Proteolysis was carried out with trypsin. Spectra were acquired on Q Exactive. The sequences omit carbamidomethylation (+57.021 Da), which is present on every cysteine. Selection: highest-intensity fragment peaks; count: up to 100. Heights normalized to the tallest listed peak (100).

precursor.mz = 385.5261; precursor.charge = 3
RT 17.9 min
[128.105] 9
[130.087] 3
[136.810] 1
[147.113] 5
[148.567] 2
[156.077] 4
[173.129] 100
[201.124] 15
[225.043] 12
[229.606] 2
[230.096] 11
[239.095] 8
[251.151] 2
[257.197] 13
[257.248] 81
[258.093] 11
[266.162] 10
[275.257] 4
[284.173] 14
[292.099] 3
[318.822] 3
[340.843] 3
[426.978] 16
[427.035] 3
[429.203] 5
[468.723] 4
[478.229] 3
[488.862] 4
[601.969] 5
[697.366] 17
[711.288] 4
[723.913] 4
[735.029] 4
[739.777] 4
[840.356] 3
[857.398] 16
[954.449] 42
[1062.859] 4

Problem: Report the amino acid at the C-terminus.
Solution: K, lysine.

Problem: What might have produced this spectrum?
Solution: TVPCGNELHK
Posterior probability: 99%

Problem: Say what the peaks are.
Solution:
| m/z | ion |
|---|---|
| 130.09 | y1-NH3 |
| 147.11 | y1 |
| 173.13 | a2 |
| 201.12 | b2 |
| 230.10 | PC-CO internal |
| 251.15 | LH internal |
| 258.09 | PC internal |
| 266.16 | y2-H2O |
| 284.17 | y2 |
| 318.82 | y8 3+ |
| 429.20 | y7 2+ |
| 468.72 | y8-H2O 2+ |
| 697.37 | y6 |
| 857.40 | y7 |
| 954.45 | y8 |